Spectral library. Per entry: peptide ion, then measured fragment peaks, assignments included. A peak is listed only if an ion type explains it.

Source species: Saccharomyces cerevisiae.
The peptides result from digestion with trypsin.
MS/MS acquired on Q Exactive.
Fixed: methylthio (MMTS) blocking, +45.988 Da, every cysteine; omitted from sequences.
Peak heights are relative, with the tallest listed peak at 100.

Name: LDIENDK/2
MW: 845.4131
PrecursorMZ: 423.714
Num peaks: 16
84.045 10 Imm-E-H2O
84.081 17 Imm-K-NH3
86.097 100 Imm-L/I
102.055 12 Imm-E
129.102 16 y1-H2O
130.086 3 y1-NH3
147.113 7 y1
201.123 12 a2
229.118 8 b2
262.139 2 y2
358.163 1 y6-H2O++
376.181 6 y3
487.212 5 y4-H2O
505.225 8 y4
618.307 11 y5
733.336 12 y6
Conf.: confident, 99%

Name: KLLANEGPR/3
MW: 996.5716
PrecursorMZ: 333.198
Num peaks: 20
70.066 27 Imm-P
84.045 22 Imm-E-H2O
84.081 100 Imm-K-NH3
86.097 65 Imm-L/I
87.056 16 Imm-N
101.107 3 a1
102.055 18 Imm-E
112.087 3 Imm-R-NH3
136.589 4 y2++
158.092 3 y1-NH3
175.119 33 y1
255.145 3 y2-NH3
272.171 37 y2
329.192 28 y3
337.257 3 b3-H2O
355.270 11 b3
403.229 24 b8-H2O++
426.308 3 b4
458.234 4 y4
523.325 7 b5-NH3
Conf.: confident, 99%